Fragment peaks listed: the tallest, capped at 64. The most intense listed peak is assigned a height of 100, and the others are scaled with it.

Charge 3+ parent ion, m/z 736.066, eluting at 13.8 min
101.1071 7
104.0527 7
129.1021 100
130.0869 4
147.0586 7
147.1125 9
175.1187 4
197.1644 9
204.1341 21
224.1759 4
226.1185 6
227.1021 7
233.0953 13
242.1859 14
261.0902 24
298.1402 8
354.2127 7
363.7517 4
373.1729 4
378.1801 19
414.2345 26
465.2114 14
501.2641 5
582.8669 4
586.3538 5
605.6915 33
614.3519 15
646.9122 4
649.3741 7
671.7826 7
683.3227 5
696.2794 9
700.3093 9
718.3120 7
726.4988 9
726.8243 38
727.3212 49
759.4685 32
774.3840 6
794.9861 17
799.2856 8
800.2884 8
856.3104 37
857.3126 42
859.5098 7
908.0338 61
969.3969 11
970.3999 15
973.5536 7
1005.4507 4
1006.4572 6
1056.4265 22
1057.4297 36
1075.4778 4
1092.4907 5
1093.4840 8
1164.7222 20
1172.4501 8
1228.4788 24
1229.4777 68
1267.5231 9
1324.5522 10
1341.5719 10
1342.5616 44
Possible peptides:
#1 EMMPEAPQKPQAAAPVKVKR	90%
Chemical formula: C96H164N28O27S2 | Calculated mass: 2205.1762 Da | Explained intensity: 26% | Taxon: Akkermansia muciniphila | Precursor neutral mass: 2205.176 Da
Marked peaks: 175.1187 is y1, 726.4988 is y6, 363.7517 is y6++, 1164.7222 is y11, 582.8669 is y11++, 646.9122 is y12++, 759.4685 is y14++, 794.9861 is y15++, 859.5098 is y16++, 908.0338 is y17++, 605.6915 is y17+++, 973.5536 is y18++, 649.3741 is y18+++, 261.0902 is b2, 233.0953 is a2, 298.1402 is internal-PEA, 354.2127 is internal-PQK, 101.1071 is immonium K, 104.0527 is immonium M

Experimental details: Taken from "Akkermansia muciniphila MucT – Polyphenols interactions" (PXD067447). The biological source of the sample is Akkermansia muciniphila ATCC BAA-835. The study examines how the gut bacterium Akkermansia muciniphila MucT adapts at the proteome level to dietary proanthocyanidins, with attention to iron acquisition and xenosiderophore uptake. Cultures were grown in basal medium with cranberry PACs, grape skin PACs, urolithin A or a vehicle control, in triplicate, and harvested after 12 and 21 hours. Sample details: strain: MucT (ATCC BAA-835); material: cells; medium: basal medium; treatment: vehicle control; time: 21 h. enzyme=trypsin. Acquisition: HCD on Orbitrap Exploris 480.